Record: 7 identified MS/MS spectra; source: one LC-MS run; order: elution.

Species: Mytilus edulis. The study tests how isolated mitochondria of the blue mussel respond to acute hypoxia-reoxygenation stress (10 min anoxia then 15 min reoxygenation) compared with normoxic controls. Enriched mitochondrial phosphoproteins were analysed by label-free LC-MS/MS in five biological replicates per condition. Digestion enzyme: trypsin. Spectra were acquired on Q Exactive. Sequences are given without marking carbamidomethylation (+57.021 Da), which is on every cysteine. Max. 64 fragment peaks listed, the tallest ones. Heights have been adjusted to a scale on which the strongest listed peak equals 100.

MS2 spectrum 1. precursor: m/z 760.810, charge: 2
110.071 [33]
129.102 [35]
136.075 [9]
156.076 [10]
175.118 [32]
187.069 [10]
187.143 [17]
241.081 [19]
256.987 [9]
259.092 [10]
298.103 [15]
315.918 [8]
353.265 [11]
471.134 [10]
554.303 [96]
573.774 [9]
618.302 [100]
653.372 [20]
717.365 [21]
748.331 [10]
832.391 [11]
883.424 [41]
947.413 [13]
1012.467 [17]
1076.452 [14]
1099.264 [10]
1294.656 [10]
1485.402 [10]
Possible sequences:
1. EGEEEDDVPM[Oxidation]AQR	very strong, 99%
Calculated mass: 1519.6097 Da | Intensity explained: 61% | Order not fixed by the main ion series: E1-G2, P9-Q12
Annotation: 175.118 -> y1, 187.069 -> b2, 298.103 -> b3-18, 554.303 -> y5-64, 618.302 -> y5, 717.365 -> y6, 832.391 -> y7, 883.424 -> y8-64, 947.413 -> y8, 1012.467 -> y9-64, 1076.452 -> y9

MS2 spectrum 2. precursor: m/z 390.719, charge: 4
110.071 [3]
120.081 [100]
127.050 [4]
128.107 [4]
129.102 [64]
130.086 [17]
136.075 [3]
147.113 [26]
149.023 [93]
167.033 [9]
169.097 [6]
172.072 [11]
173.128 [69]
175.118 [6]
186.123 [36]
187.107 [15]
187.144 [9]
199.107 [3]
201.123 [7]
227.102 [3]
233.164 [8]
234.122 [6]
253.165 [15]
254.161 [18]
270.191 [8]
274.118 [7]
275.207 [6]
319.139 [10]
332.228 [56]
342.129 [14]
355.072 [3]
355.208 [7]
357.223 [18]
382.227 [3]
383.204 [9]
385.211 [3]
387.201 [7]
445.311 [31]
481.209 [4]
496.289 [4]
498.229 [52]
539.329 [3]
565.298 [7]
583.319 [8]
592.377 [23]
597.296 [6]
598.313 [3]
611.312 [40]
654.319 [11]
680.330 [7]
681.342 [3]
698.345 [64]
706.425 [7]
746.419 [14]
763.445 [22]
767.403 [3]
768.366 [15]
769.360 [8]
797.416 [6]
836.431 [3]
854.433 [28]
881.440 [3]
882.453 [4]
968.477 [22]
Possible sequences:
1. SLRPEDVGNFIGKK	very strong, 99%
Calculated mass: 1558.8467 Da | Intensity explained: 71% | Order not fixed by the main ion series: S1-L2, P4-E5
Annotation: 120.081 -> imm. F, 129.102 -> y1-18, 130.086 -> y1-17, 147.113 -> y1, 172.072 -> internal-GN, 173.128 -> a2, 186.123 -> internal-GK, 199.107 -> internal-PE-28, 201.123 -> b2, 227.102 -> internal-PE, 254.161 -> internal-RP, 270.191 -> internal-LR, 275.207 -> y2, 319.139 -> internal-GNF, 332.228 -> y3, 342.129 -> internal-PED, 357.223 -> b3, 382.227 -> y7^2, 383.204 -> internal-RPE, 445.311 -> y4, 496.289 -> internal-LRPE, 498.229 -> internal-RPED, 583.319 -> b5, 592.377 -> y5, 680.330 -> b6-18, 698.345 -> b6, 706.425 -> y6, 746.419 -> y7-17, 763.445 -> y7, 797.416 -> b7, 836.431 -> b8-18, 854.433 -> b8, 968.477 -> b9

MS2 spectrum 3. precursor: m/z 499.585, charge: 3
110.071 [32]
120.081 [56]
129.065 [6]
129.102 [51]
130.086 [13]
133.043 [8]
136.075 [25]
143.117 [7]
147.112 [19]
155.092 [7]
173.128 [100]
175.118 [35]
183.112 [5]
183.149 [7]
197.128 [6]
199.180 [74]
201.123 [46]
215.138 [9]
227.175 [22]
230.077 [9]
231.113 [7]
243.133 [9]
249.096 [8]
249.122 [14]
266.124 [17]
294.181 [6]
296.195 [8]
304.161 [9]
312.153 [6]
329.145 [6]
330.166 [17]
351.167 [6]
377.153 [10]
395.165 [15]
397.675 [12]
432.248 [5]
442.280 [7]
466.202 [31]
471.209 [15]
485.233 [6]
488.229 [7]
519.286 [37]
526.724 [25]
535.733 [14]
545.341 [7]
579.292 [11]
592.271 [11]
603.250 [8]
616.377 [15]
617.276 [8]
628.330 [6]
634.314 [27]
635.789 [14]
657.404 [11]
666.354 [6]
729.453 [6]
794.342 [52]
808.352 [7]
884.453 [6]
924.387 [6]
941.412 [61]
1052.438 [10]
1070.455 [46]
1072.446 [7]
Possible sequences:
1. LLSLEFCDSKER	very strong, 99%
Calculated mass: 1495.7341 Da | Intensity explained: 63% | Order not fixed by the main ion series: S9-K10
Annotation: 120.081 -> imm. F, 133.043 -> imm. C(cam), 173.128 -> internal-LS-28, 175.118 -> y1, 183.112 -> internal-LS-18, 199.180 -> a2, 201.123 -> internal-LS, 215.138 -> internal-LE-28, 227.175 -> b2, 243.133 -> internal-LE, 296.195 -> b3-18, 304.161 -> y2, 312.153 -> internal-SLE-18, 330.166 -> internal-SLE, 397.675 -> y6^2, 471.209 -> y7^2, 519.286 -> y4, 526.724 -> y8-18^2, 535.733 -> y8^2, 592.271 -> y9^2, 634.314 -> y5, 635.789 -> y10^2, 794.342 -> y6, 924.387 -> y7-17, 941.412 -> y7, 1052.438 -> y8-18, 1070.455 -> y8

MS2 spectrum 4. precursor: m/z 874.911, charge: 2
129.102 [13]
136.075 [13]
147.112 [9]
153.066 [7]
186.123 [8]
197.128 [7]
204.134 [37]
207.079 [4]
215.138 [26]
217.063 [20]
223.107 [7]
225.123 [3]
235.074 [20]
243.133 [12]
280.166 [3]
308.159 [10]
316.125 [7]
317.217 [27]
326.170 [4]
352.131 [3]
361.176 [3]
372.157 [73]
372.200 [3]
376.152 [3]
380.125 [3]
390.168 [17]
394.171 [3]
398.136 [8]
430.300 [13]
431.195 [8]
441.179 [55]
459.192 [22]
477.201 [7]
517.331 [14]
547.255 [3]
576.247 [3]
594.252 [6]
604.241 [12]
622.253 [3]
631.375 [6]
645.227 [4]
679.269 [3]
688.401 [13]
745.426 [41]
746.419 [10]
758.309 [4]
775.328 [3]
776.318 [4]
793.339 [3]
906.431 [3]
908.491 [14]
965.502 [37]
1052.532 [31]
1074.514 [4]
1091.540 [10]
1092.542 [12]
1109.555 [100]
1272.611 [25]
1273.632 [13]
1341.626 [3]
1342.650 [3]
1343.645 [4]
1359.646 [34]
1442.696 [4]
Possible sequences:
1. EIM[Oxidation]SYGSGYGGNSLLGK	very strong, 99%
Calculated mass: 1747.8087 Da | Intensity explained: 78% | Order not fixed by the main ion series: E1-I2
Annotation: 129.102 -> y1-18, 136.075 -> imm. Y, 147.112 -> y1, 186.123 -> y2-18, 204.134 -> y2, 207.079 -> internal-M[Oxidation]S-28, 215.138 -> a2, 217.063 -> internal-M[Oxidation]S-18, 225.123 -> b2-18, 235.074 -> internal-M[Oxidation]S, 243.133 -> b2, 316.125 -> internal-GGNS, 317.217 -> y3, 326.170 -> b3-64, 372.157 -> b3-18, 380.125 -> internal-M[Oxidation]SY-18, 390.168 -> b3, 398.136 -> internal-M[Oxidation]SY, 430.300 -> y4, 459.192 -> b4-18, 477.201 -> b4, 517.331 -> y5, 622.253 -> b5-18, 631.375 -> y6, 679.269 -> b6-18, 688.401 -> y7, 745.426 -> y8, 908.491 -> y9, 965.502 -> y10, 1052.532 -> y11, 1091.540 -> y12-18, 1092.542 -> y12-18 M+1, 1109.555 -> y12, 1272.611 -> y13, 1341.626 -> y14-18, 1359.646 -> y14

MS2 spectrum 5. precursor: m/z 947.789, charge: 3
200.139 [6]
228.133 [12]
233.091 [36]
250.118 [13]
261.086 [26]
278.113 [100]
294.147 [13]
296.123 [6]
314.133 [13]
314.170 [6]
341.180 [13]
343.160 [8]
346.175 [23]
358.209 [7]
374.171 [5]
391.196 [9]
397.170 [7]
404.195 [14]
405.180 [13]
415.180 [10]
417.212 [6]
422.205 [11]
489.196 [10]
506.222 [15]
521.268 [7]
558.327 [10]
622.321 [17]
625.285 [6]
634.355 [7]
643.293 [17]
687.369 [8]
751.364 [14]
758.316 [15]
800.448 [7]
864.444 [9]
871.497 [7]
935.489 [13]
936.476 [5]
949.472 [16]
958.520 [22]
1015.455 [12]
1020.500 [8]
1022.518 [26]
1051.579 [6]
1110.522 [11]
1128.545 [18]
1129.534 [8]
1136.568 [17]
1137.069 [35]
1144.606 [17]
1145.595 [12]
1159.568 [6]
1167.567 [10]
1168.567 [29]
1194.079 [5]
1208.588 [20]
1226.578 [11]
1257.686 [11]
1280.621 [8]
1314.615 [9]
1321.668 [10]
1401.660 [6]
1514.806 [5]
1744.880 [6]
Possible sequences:
1. YNLDPTDTLDDEKLWSALETVQM[Oxidation]K	very strong, 99%
Calculated mass: 2840.3426 Da | Intensity explained: 70% | Order not fixed by the main ion series: Y1-N2, P5-K13, M23-K24
Annotation: 200.139 -> internal-NL-28, 228.133 -> internal-NL, 250.118 -> a2, 261.086 -> b2-17, 278.113 -> b2, 294.147 -> y2, 296.123 -> internal-DPT-18, 314.133 -> internal-DPT, 314.170 -> internal-ALE, 343.160 -> internal-NLD, 358.209 -> y3-64, 374.171 -> b3-17, 391.196 -> b3, 404.195 -> y3-18, 405.180 -> y3-17, 415.180 -> internal-PTDT, 422.205 -> y3, 489.196 -> b4-17, 506.222 -> b4, 521.268 -> y4, 558.327 -> y5-64, 622.321 -> y5, 643.293 -> internal-PTDTLD, 687.369 -> y6-64, 751.364 -> y6, 800.448 -> y7-64, 864.444 -> y7, 935.489 -> y8, 958.520 -> y9-64, 1015.455 -> b9-18, 1022.518 -> y9, 1110.522 -> b19^2, 1136.568 -> y20-64^2, 1137.069 -> y20-64^2 M+1, 1159.568 -> y20-18^2, 1168.567 -> y20^2, 1208.588 -> y10, 1257.686 -> y11-64, 1321.668 -> y11, 1514.806 -> y13-64

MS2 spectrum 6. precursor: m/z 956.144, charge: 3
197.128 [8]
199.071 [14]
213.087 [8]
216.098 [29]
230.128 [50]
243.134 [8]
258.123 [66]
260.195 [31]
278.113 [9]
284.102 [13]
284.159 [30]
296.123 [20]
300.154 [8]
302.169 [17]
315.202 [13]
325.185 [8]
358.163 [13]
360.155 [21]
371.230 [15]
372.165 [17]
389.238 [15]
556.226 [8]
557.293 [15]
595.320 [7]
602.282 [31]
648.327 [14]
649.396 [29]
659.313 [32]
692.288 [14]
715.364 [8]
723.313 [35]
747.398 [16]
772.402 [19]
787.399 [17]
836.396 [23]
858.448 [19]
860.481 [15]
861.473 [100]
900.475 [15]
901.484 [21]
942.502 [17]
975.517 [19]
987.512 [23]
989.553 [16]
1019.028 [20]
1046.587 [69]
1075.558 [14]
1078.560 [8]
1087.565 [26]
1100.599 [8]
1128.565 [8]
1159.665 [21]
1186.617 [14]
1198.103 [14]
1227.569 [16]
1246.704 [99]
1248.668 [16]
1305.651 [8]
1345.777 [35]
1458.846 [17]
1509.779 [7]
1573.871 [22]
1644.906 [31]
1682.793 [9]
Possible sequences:
1. AWNTDELDNYADLVSLGKPDFIEIK	very strong, 99%
Calculated mass: 2865.4073 Da | Intensity explained: 58% | Order not fixed by the main ion series: A1-W2, T4-E6, D8-Y10, P19-D20, F21-I22, I24-K25
Annotation: 213.087 -> internal-PD, 216.098 -> internal-NT, 230.128 -> a2, 243.134 -> internal-EL, 258.123 -> b2, 260.195 -> y2, 278.113 -> internal-NY, 300.154 -> internal-ADL, 360.155 -> internal-PDF, 371.230 -> y3-18, 372.165 -> b3, 389.238 -> y3, 602.282 -> internal-PDFIE, 649.396 -> y5, 715.364 -> internal-PDFIEI, 747.398 -> y6-17, 861.473 -> y7, 989.553 -> y8, 1019.028 -> y18^2, 1046.587 -> y9, 1075.558 -> y19^2, 1159.665 -> y10, 1246.704 -> y11, 1345.777 -> y12, 1458.846 -> y13, 1573.871 -> y14, 1644.906 -> y15

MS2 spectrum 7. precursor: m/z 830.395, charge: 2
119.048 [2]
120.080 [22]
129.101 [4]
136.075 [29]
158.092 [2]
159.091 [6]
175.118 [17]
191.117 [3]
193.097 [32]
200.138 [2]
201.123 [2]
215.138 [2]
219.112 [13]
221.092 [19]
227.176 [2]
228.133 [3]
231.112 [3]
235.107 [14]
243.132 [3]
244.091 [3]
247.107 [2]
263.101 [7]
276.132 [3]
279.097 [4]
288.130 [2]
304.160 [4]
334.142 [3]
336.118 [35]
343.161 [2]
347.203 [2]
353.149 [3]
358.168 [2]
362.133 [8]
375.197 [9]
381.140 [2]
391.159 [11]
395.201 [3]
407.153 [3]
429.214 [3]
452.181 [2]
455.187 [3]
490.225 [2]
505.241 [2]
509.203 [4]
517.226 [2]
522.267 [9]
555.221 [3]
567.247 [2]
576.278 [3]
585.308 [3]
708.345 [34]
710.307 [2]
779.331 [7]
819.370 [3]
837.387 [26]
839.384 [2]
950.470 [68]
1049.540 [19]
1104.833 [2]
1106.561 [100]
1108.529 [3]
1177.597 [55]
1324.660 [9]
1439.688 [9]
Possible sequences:
1. GYDFAGVLEWFAER	very strong, 99%
Calculated mass: 1658.7729 Da | Intensity explained: 88% | Order not fixed by the main ion series: G1-Y2
Annotation: 120.080 -> imm. F, 136.075 -> imm. Y, 158.092 -> y1-17, 159.091 -> imm. W, 175.118 -> y1, 191.117 -> internal-FA-28, 193.097 -> a2, 215.138 -> internal-LE-28, 219.112 -> internal-FA, 221.092 -> b2, 228.133 -> internal-AGV, 235.107 -> internal-DF-28, 243.132 -> internal-LE, 263.101 -> internal-DF, 276.132 -> internal-FAG, 279.097 -> internal-YD, 304.160 -> y2, 334.142 -> internal-DFA, 336.118 -> b3, 358.168 -> y3-17, 375.197 -> y3, 391.159 -> internal-DFAG, 429.214 -> internal-LEW, 505.241 -> y4-17, 522.267 -> y4, 576.278 -> internal-LEWF, 708.345 -> y5, 710.307 -> b7, 819.370 -> y6-18, 837.387 -> y6, 950.470 -> y7, 1049.540 -> y8, 1106.561 -> y9, 1177.597 -> y10, 1324.660 -> y11, 1439.688 -> y12